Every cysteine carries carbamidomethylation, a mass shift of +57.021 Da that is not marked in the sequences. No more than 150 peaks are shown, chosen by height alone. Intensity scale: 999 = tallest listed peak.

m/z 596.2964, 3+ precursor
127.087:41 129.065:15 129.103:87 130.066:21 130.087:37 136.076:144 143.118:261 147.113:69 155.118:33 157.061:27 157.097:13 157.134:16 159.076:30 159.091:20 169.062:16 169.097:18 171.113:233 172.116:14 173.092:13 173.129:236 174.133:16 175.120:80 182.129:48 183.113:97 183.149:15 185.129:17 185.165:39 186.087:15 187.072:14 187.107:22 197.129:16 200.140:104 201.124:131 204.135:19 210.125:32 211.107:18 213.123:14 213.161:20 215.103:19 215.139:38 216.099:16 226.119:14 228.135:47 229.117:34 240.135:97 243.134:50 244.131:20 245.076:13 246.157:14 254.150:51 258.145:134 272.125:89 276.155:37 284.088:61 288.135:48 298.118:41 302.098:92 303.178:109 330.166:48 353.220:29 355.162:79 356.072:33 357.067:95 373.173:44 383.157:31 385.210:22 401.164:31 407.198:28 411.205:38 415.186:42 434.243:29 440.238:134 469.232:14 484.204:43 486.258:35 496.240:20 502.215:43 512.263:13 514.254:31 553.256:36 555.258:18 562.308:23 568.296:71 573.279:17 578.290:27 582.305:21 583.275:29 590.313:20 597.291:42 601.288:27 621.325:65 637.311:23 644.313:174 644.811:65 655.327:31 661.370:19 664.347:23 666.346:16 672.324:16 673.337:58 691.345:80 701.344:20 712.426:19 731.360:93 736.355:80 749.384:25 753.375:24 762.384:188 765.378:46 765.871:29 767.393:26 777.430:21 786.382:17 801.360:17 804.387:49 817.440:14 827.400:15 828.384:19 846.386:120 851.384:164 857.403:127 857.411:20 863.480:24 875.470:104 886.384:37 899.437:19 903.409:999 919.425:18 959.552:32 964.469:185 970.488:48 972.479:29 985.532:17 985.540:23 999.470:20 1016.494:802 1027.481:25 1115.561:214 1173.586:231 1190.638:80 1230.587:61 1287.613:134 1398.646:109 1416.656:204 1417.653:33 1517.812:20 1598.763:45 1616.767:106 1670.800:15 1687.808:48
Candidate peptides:
  VASLEGDVLGS(+27.99)YQHGAR (0.90)
Modified residues: formylation on S11; Chemical formula: C76H119N23O27; Theoretical neutral mass: 1785.8646 Da; Precursor error: +1.6 ppm; Explained intensity: 60%; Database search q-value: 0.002; Organism: Enterobacter cloacae; Order not shown by the fragments: none
Fragment annotation:
- y8, 903.409
- y9, 1016.494
- a2, 143.118
- internal SL-CO, 173.129
- b2, 171.113
- y10, 1115.561
- y13, 1416.656
- y12 2+, 644.313
- imm. Y, 136.076
- b3, 258.145
- y4, 440.238
- y12, 1287.613
- internal SL, 201.124
- y7, 846.386
- y3, 303.178
- y13-H2O, 1398.646
- y15, 1616.767
- internal SL-H2O, 183.113
- b3-H2O, 240.135
- y6, 731.360
- internal EGD, 302.098
- internal GDV, 272.125
- y1, 175.120
- y5, 568.296
- y12 2+ isotope, 644.811
- internal EGD-H2O, 284.088
- y11, 1230.587
- internal LE, 243.134
- y16, 1687.808
- internal SLE, 330.166
- y14 2+, 765.378
- y15-H2O, 1598.763
- y7-NH3 2+, 415.186
- internal VL-CO, 185.165
- internal LE-CO, 215.139
- y8-NH3, 886.384
- y13 isotope, 1417.653
- internal EGDV, 401.164
- internal AS, 159.076
- y14 2+ isotope, 765.871
- b4-H2O, 353.220
- b8-H2O, 753.375
- internal GDVL, 385.210
- internal DV-CO, 187.107
- y9-NH3, 999.470
- internal VL, 213.161
- y7-H2O, 828.384
- internal DV, 215.103
- internal SL-CO isotope, 174.133
- b7, 672.324
- internal EG-H2O, 169.062
- internal GA, 129.065
- internal EG, 187.072
- b2 isotope, 172.116
- y2, 246.157

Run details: The material is from Enterobacter cloacae. Enzyme: trypsin. Mass spectrometer used: Q Exactive Plus. Fragment m/z values are singly charged equivalents where a charge could be assigned, and as recorded otherwise.